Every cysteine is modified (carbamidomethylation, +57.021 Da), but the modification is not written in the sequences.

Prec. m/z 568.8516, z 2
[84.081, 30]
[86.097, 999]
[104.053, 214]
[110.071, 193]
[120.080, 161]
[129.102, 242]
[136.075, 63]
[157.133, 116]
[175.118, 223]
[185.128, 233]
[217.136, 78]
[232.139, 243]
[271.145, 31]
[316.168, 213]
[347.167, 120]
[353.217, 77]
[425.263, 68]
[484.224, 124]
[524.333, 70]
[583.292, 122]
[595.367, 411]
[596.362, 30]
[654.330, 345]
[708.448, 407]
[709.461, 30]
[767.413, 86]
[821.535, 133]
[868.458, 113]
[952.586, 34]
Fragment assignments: y1 (175.118), y3 (425.263), y4 (524.333), y5 (595.367), y6 (708.448), y7 (821.535), y8 (952.586), b2 (185.128), b3 (316.168), a2 (157.133), immonium L/I (86.097), immonium M (104.053), immonium H (110.071)
Assignment: LAMLLAVLHR
How sure: 0.99
Other possibilities: -
Modified residues: none | Calculated mass: 1135.6900 Da | Matched intensity: 64% | Bonds covered: 7 of 9 | From protein: DNA repair protein RadA (radA, Q88E24) | Precursor neutral mass: 1135.689 Da | Order taken from the database: L1-A2, L8-H9

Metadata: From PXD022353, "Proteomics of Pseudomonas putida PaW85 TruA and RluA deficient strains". This sample is of Pseudomonas putida KT2440 origin. Sample details: strain: PaW85 (KT2440 isogenic); material: whole cells; genotype: rluA deletion; medium: M9 glucose + casamino acids; time: mid-log phase. Enzyme used for proteolysis: trypsin. Acquisition instrument: LTQ Orbitrap XL.